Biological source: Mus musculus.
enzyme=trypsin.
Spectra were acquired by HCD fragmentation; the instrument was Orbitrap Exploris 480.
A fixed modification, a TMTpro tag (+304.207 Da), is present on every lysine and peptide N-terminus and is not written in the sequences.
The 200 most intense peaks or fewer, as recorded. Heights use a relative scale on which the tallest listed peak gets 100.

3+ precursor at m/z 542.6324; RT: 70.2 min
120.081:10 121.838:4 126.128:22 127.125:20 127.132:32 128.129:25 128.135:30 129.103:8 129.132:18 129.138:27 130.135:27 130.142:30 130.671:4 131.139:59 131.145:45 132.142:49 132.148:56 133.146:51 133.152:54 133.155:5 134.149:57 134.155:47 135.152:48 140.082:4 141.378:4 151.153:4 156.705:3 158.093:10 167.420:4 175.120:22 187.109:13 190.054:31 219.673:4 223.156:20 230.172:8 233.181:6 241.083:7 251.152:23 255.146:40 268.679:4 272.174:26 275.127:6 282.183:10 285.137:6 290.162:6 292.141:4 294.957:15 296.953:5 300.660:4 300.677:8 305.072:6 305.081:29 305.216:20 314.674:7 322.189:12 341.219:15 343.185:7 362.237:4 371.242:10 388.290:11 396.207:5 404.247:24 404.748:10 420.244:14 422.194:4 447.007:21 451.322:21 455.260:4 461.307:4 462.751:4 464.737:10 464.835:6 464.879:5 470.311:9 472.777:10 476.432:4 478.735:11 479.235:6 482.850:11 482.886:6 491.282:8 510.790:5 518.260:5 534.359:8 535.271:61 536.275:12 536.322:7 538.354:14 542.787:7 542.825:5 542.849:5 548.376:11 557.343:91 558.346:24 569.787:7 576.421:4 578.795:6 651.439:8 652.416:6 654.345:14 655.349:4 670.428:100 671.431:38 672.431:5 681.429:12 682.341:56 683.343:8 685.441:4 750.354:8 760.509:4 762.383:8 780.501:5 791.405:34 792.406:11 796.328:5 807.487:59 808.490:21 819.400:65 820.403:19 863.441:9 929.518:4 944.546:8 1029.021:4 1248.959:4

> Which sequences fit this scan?
DDFHHLSVVPR
Probability correct: 99%

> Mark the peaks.
y1 at 175.120; y2 at 272.174; y3 at 371.242; y4 at 470.311; y5 at 557.343; y6 at 670.428; y7 at 807.487; y7^2+ at 404.247; y8 at 944.546; y8^2+ at 472.777; b1 at 420.244; b2 at 535.271; b3 at 682.341; b4 at 819.400; b5^2+ at 478.735; b7^2+ at 578.795; y1-17 at 158.093; y2-17 at 255.146; y6-18 at 652.416; b7-18^2+ at 569.787; a3 at 654.345; a4 at 791.405; internal SV at 187.109; internal HL-28 at 223.156; internal HL at 251.152; internal HH at 275.127; internal FH at 285.137; internal FHH at 422.194; imm F at 120.081; intact tag at 305.216; reporter ion at 126.128; reporter ion at 127.125; reporter ion at 127.132; reporter ion at 128.129; reporter ion at 128.135; reporter ion at 129.132; reporter ion at 129.138; reporter ion at 130.135; reporter ion at 130.142; reporter ion at 131.139; reporter ion at 131.145; reporter ion at 132.142; reporter ion at 132.148; reporter ion at 133.146; reporter ion at 133.152; reporter ion at 133.155; reporter ion at 134.149; reporter ion at 134.155; reporter ion at 135.152; y7^2+ 13C at 404.748; b5^2+ 13C at 479.235; b2 13C at 536.275; y5 13C at 558.346; a3 13C at 655.349; y6 13C at 671.431; y6 13C2 at 672.431; b3 13C at 683.343; a4 13C at 792.406; y7 13C at 808.490; b4 13C at 820.403

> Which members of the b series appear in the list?
b1, b2, b3, b4, b5 and b7.

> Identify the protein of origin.
Glutamate receptor ionotropic, NMDA 2B (Grin2b, Q01097), residues 57 to 67.